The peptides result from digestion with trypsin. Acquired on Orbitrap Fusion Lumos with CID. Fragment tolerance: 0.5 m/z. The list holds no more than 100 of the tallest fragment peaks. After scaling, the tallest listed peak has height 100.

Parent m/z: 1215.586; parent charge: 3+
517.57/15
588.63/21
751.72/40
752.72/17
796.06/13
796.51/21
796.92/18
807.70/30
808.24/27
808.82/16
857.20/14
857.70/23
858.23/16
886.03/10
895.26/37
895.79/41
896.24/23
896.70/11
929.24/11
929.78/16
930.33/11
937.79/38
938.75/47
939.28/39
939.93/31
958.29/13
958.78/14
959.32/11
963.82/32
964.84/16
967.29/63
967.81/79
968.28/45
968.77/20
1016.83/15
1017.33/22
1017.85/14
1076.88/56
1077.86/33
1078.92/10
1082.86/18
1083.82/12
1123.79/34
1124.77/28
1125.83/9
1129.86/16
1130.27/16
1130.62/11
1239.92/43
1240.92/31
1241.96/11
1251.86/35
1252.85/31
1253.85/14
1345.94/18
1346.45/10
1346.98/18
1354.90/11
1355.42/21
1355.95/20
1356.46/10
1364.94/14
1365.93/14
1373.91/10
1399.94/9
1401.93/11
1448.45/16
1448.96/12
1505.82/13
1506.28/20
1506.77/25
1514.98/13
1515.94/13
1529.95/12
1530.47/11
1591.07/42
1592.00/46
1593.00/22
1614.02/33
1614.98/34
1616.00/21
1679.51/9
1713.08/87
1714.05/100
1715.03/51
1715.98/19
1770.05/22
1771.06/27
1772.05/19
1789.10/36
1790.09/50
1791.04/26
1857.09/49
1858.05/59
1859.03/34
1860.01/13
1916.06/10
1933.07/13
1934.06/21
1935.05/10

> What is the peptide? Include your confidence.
{"[TMT6plex]-LTGDAFELYC[Carbamidomethyl]DVVGSPTPEIQWWYAEVNR": 0.99}

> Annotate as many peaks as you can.
517.57: y4 | 588.63: y5 or a4 | 751.72: y6 | 752.72: y6 13C | 895.26: y14++ | 929.24: b15++ | 937.79: y7 | 938.75: y15++ | 963.82: b7 | 964.84: b7 13C | 967.29: y16++ | 1016.83: y17++ | 1076.88: b8 or b18++ | 1123.79: y8 | 1124.77: y8 13C | 1239.92: b9 | 1240.92: b9 13C | 1251.86: y9 | 1252.85: y9 13C | 1345.94: b22-H2O++ | 1354.90: b22++ | 1364.94: y10 | 1365.93: y10 13C | 1399.94: b10 | 1514.98: b11 | 1515.94: b11 13C | 1591.07: y12 | 1592.00: y12 13C | 1614.02: b12 | 1614.98: b12 13C | 1713.08: b13 | 1714.05: b13 13C | 1770.05: b14 | 1771.06: y14-H2O | 1772.05: y14-H2O 13C | 1789.10: y14 | 1857.09: b15 | 1858.05: b15 13C | 1933.07: y16

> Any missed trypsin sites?
Zero missed sites.

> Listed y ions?
y4, y6, y7, y8, y9, y10, y12, y14, y15, y16 and y17.

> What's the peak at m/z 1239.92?
The ion observed at m/z 1239.92 is b9. It represents the first 9 residues (LTGDAFELY), charge 1+.